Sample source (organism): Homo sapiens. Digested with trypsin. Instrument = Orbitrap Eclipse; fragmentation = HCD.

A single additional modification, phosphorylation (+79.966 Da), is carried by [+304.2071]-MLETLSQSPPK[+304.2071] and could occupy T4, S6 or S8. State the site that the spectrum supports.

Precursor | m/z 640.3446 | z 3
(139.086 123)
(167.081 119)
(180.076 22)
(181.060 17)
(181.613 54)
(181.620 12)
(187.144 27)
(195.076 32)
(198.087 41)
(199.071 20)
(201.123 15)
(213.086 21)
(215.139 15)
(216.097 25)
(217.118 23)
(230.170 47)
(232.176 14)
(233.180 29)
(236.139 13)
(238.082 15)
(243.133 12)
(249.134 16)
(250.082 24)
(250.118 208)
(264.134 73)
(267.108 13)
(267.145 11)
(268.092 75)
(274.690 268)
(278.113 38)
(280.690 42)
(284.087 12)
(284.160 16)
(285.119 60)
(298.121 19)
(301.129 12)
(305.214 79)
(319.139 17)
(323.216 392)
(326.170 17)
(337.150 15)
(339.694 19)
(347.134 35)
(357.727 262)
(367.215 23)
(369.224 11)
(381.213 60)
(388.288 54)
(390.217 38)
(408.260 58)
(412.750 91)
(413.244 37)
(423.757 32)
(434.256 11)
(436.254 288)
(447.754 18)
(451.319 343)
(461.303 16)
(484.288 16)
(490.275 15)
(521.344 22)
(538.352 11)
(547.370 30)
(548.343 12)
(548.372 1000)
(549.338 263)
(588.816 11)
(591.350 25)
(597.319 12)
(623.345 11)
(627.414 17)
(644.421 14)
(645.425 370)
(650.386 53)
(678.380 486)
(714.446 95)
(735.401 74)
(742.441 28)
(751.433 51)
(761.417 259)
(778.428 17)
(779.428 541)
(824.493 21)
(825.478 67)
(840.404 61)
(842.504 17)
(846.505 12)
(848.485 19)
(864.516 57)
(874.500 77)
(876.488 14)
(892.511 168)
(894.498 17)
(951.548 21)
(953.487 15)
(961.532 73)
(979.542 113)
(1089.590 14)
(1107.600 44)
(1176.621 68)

The evidence from b6 at 979.542 and b7 at 1107.600 fits S8 and not S6. Placement on S8 fits b4 at 779.428, b5 at 892.511 and b6 at 979.542; placement on T4 does not. It is on S8, making the peptide [+304.2071]-MLETLSQS[+79.9663]PPK[+304.2071].

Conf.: 0.99
Annotated peaks:
187.144	internal TL-CO
198.087	internal SQ-H2O
201.123	internal LS
215.139	internal TL
216.097	internal SQ
243.133	internal LE
274.690	y2²⁺
305.214	cleaved tag
323.216	y3²⁺
357.727	y4-H3PO4²⁺
408.260	a1
436.254	b1
451.319	y1
521.344	a2
548.372	y2
549.338	b2
627.414	y3-H2O
645.425	y3
650.386	a3
678.380	b3
714.446	y4-H3PO4
751.433	a4
761.417	b4-H2O
779.428	b4
842.504	y5-H3PO4
864.516	a5
874.500	b5-H2O
892.511	b5
951.548	a6
961.532	b6-H2O
979.542	b6
1089.590	b7-H2O
1107.600	b7
1176.621	b8-H3PO4